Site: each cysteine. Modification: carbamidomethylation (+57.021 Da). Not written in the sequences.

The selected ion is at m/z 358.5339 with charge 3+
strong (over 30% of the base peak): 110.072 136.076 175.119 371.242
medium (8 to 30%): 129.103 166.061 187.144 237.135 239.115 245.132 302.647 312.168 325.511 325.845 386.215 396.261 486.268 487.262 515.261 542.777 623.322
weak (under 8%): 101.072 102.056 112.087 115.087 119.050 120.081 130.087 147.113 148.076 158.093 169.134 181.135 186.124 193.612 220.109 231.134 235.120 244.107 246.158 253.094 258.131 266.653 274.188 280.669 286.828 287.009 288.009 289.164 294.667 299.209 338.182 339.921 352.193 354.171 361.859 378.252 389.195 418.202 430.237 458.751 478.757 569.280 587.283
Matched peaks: {"175.12": "y1", "274.19": "y2", "371.24": "y3", "186.12": "y3(2+)", "486.27": "y4", "623.32": "y5", "312.17": "y5(2+)", "325.51": "y8(3+)", "237.14": "b2", "338.18": "b3", "294.67": "b5(2+)", "158.09": "y1-NH3", "478.76": "y8-H2O(2+)", "239.12": "internal-HT", "253.09": "internal-HD", "110.07": "Imm-H", "112.09": "Imm-R-NH3", "325.85": "y8(3+)+i"}
Assignment: VHTLHDPVR (firm, 99%)
Mods: none | Formula: C47H76N16O13 | Theoretical neutral mass: 1072.5778 Da | Mass error: +1.9 ppm | Matched intensity: 45% | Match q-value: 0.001 | Order taken from the database: none

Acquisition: Digested with trypsin. MS instrument: Q Exactive | fragmentation: HCD.